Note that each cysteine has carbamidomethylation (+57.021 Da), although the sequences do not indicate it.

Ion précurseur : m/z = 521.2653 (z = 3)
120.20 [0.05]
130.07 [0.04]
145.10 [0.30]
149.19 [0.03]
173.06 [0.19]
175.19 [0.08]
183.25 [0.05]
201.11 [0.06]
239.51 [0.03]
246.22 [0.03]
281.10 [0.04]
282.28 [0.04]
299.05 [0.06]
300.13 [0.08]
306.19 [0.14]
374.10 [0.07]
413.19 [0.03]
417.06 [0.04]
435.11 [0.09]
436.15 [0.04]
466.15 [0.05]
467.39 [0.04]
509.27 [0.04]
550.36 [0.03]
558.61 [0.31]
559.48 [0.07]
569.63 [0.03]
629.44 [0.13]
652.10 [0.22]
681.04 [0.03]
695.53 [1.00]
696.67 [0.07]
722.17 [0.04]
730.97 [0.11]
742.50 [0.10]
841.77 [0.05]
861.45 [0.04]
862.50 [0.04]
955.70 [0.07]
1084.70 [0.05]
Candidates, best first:
  TASWVRPTLDEMR 0.99
Mods: none; Formula: C67H108N20O21S; Precursor error: +1.4 ppm; Matched intensity: 63%; Cleavages seen: 9 of 12
Peak assignments: 695.53 = y11^2+ | 558.61 = y9^2+ | 145.10 = a2 | 652.10 = y10^2+ | 173.06 = b2 | 306.19 = y2 | 730.97 = y12^2+ | 435.11 = y3 | 175.19 = y1 | 509.27 = y8^2+ | 861.45 = y7

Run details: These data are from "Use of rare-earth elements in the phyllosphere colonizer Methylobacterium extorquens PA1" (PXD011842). Sample species: Methylorubrum extorquens PA1. The sample: strain: PA1; material: bacterial cells. For digestion, trypsin was used. Note that the data were acquired on Orbitrap Fusion with HCD fragmentation. The fragment scans are low resolution (about ±0.5 m/z).